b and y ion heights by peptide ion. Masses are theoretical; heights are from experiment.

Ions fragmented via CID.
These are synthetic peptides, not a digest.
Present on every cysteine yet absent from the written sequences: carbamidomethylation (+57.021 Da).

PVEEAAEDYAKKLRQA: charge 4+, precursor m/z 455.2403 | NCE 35
187.611, 3 (y3++)
197.128, 8 (b2)
244.153, 1 (y4++)
308.200, 4 (y5++)
326.171, 21 (b3)
364.877, 27 (y9+++)
372.248, 4 (y6++)
374.215, 3 (y3)
407.767, 31 (y7++)
431.570, 54 (y11+++)
444.554, 10 (b12+++)
482.249, 3 (b13+++)
487.299, 5 (y4)
489.298, 35 (y8++)
498.263, 5 (y13+++)
526.251, 60 (b5)
534.282, 3 (b14+++)
541.278, 28 (y14+++)
546.812, 78 (y9++)
574.300, 18 (y15+++)
576.969, 9 (b15+++)
597.288, 26 (b6)
602.280, 42 (b11++)
611.333, 100 (y10++)
615.394, 5 (y5)
646.852, 66 (y11++)
666.328, 2 (b12++)
682.370, 12 (y12++)
726.330, 3 (b7)
746.891, 2 (y13++)
811.413, 1 (y14++)
841.357, 4 (b8)

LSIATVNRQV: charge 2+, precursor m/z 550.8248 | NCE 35
201.123, 8 (b2)
246.145, 6 (y2)
308.182, 1 (y5++)
314.207, 10 (b3)
358.706, 4 (y6++)
385.245, 29 (b4)
394.225, 2 (y7++)
402.246, 14 (y3)
428.256, 9 (b8++)
450.767, 29 (y8++)
486.292, 22 (b5)
492.285, 100 (b9++)
494.283, 14 (y9++)
516.289, 82 (y4)
585.361, 15 (b6)
615.357, 53 (y5)
699.404, 16 (b7)
716.405, 90 (y6)
787.442, 58 (y7)
855.505, 28 (b8)
900.526, 15 (y8)
983.563, 3 (b9)
987.558, 4 (y9)

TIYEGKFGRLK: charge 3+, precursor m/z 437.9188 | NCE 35
215.139, 9 (b2)
403.256, 5 (y7++)
467.777, 4 (y8++)
549.309, 100 (y9++)
605.851, 3 (y10++)

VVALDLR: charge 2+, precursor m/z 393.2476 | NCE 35
199.144, 52 (b2)
270.181, 9 (b3)
288.203, 15 (y2)
294.179, 1 (y5++)
343.713, 2 (y6++)
383.265, 4 (b4)
403.230, 9 (y3)
498.292, 9 (b5)
516.314, 14 (y4)
587.351, 100 (y5)
686.420, 4 (y6)

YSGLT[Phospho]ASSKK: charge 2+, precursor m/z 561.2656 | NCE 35
251.103, 26 (b2)
275.208, 4 (y2)
308.124, 13 (b3)
351.165, 2 (y6++)
362.240, 9 (y3)
407.707, 3 (y7++)
421.208, 20 (b4)
436.218, 100 (y8++)
449.272, 36 (y4)
479.734, 91 (y9++)
488.213, 6 (b9++)
520.309, 70 (y5)
602.222, 4 (b5)
673.259, 3 (b6)
701.323, 36 (y6)
760.291, 3 (b7)
814.407, 8 (y7)
847.323, 1 (b8)
871.428, 48 (y8)
958.461, 16 (y9)
975.418, 12 (b9)

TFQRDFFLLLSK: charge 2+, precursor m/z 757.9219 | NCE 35
234.145, 22 (y2)
249.123, 1 (b2)
347.229, 30 (y3)
377.182, 1 (b3)
460.313, 23 (y4)
471.727, 4 (b7++)
491.784, 2 (y8++)
528.269, 22 (b8++)
533.283, 7 (b4)
573.397, 13 (y5)
584.811, 20 (b9++)
633.864, 6 (y10++)
641.353, 4 (b10++)
648.310, 27 (b5)
684.869, 4 (b11++)
707.398, 6 (y11++)
720.465, 9 (y6)
795.378, 12 (b6)
867.534, 17 (y7)
942.447, 36 (b7)
982.561, 8 (y8)
1055.531, 84 (b8)
1138.662, 2 (y9)
1168.615, 100 (b9)
1266.720, 3 (y10)
1281.699, 85 (b10)
1368.731, 26 (b11)

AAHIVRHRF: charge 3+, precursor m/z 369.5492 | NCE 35
143.081, 2 (b2)
280.140, 3 (b3)
322.187, 100 (y2)
324.701, 2 (b6++)
357.712, 16 (y5++)
414.254, 20 (y6++)
459.246, 1 (y3)
482.783, 57 (y7++)
518.302, 6 (y8++)

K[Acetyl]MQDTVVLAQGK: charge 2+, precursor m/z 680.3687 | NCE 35
204.134, 7 (y2)
302.153, 29 (b2)
332.193, 17 (y3)
403.230, 52 (y4)
430.212, 17 (b3)
516.314, 61 (y5)
529.796, 3 (y10++)
545.239, 18 (b4)
578.805, 2 (b10++)
595.316, 1 (y11++)
615.382, 56 (y6)
646.286, 10 (b5)
714.451, 25 (y7)
745.355, 15 (b6)
815.499, 26 (y8)
844.423, 24 (b7)
930.525, 50 (y9)
957.507, 25 (b8)
1028.544, 19 (b9)
1058.584, 100 (y10)
1156.603, 17 (b10)
1189.625, 8 (y11)
1213.625, 3 (b11)

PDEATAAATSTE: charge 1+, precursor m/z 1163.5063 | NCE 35
342.130, 11 (b3)
413.167, 38 (b4)
514.214, 11 (b5)
579.262, 9 (y6)
585.251, 51 (b6)
650.299, 19 (y7)
656.289, 74 (b7)
727.326, 100 (b8)
751.347, 28 (y8)
822.384, 6 (y9)
828.373, 89 (b9)
915.405, 77 (b10)
951.427, 6 (y10)
1016.453, 28 (b11)

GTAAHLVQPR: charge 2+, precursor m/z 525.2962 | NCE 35
159.076, 1 (b2)
175.119, 21 (y1)
219.608, 2 (b5++)
230.114, 4 (b3)
272.172, 33 (y2)
276.150, 3 (b6++)
301.151, 10 (b4)
306.695, 3 (y5++)
325.685, 2 (b7++)
375.224, 55 (y6++)
389.714, 5 (b8++)
400.230, 40 (y3)
410.743, 32 (y7++)
438.210, 31 (b5)
446.262, 36 (y8++)
496.785, 20 (y9++)
499.299, 100 (y4)
551.294, 37 (b6)
612.383, 84 (y5)
650.362, 53 (b7)
749.442, 58 (y6)
778.421, 27 (b8)
820.479, 12 (y7)
875.473, 3 (b9)
891.516, 6 (y8)
992.564, 2 (y9)

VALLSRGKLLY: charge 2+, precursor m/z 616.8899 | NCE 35
182.081, 4 (y1)
284.197, 27 (b3)
295.165, 22 (y2)
397.281, 7 (b4)
408.249, 6 (y3)
413.269, 7 (b8++)
418.753, 3 (y7++)
469.811, 51 (b9++)
475.295, 11 (y8++)
484.313, 2 (b5)
526.353, 100 (b10++)
531.837, 74 (y9++)
536.344, 4 (y4)
567.356, 41 (y10++)
593.366, 15 (y5)
640.414, 16 (b6)
697.436, 6 (b7)
749.467, 10 (y6)
825.531, 82 (b8)
836.499, 56 (y7)
938.615, 62 (b9)
949.583, 31 (y8)
1051.699, 9 (b10)
1062.667, 18 (y9)
1133.704, 3 (y10)

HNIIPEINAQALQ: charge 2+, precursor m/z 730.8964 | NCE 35
252.109, 4 (b2)
260.160, 9 (y2)
331.198, 6 (y3)
352.690, 1 (b6++)
365.193, 12 (b3)
459.256, 6 (y4)
466.253, 2 (b8++)
478.277, 86 (b4)
501.772, 3 (b9++)
530.293, 5 (y5)
565.801, 8 (b10++)
575.330, 2 (b5)
601.320, 87 (b11++)
644.336, 35 (y6)
657.862, 100 (b12++)
704.373, 20 (b6)
757.420, 4 (y7)
817.457, 28 (b7)
886.463, 4 (y8)
931.500, 10 (b8)
983.516, 99 (y9)
1002.537, 8 (b9)
1096.600, 6 (y10)
1130.595, 13 (b10)
1201.632, 24 (b11)
1314.716, 32 (b12)